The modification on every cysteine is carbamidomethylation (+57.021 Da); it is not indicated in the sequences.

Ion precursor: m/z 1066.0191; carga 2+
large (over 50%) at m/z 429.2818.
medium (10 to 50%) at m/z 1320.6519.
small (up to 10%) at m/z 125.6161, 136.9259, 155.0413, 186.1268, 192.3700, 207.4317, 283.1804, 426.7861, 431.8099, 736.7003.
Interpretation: NPDGSLNLMTWECAIPGKK, 60%
Marked peaks: 429.2818 = y4, 1320.6519 = y11

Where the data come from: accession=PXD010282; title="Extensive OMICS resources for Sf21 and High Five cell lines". Species in the dataset: Spodoptera frugiperda and Trichoplusia ni. The sample: strain: High Five; material: cells; extract: tryptic peptides, high pH reversed-phase prefractionated; method: MaxQuant Andromeda peak list, HCD FTMS. For digestion, trypsin was used. Fragment m/z values are singly charged equivalents where a charge could be assigned, and as recorded otherwise.